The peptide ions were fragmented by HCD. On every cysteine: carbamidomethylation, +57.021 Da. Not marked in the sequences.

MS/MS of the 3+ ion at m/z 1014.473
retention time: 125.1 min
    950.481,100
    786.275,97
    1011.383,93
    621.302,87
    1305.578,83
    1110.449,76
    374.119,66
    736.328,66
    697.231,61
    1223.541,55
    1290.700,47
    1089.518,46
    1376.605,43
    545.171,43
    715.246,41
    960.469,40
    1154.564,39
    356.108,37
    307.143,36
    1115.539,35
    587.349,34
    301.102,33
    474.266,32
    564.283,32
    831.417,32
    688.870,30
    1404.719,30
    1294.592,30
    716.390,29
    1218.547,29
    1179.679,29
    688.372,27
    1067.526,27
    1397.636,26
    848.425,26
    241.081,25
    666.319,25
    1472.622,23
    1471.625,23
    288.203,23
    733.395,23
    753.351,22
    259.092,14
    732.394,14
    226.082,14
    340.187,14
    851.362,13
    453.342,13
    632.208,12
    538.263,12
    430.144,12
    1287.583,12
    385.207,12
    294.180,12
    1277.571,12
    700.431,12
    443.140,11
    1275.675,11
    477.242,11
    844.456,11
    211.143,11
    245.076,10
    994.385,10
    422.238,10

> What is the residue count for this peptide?
Residue count: 27.

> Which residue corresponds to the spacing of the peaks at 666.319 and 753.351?
The two peaks differ by 87.032; this matches serine (S), residue mass 87.032.

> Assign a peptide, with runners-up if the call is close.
{"AESHLQSISNLNENQASEEEDELGELR": "99%"}

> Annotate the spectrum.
{"288.203": "y2 +LR", "474.266": "y4 +GE", "587.349": "y5 +L", "294.180": "y5++", "716.390": "y6 +E", "831.417": "y7 +D", "960.469": "y8 +E", "1089.518": "y9 +E", "1218.547": "y10 +E", "1305.578": "y11 +S", "1376.605": "y12 +A", "538.263": "b5", "666.319": "b6 +Q", "753.351": "b7 +S", "477.242": "b9++ +IS", "1067.526": "b10 +N", "1287.583": "y11-H2O", "736.328": "b7-NH3", "848.425": "b8-H2O", "356.108": "EED-H2O internal", "374.119": "EED internal"}

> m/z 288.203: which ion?
m/z 288.203 is identified as y2, representing the last 2 residues (LR), charge 1+.

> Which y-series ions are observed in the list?
y2, y4, y5, y6, y7, y8, y9, y10, y11 and y12.

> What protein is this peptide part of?
Protein phosphatase 1 regulatory subunit 1B (PPP1R1B, Q9UD71), residues 86 to 112.

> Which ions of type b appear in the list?
b5, b6, b7, b9 and b10.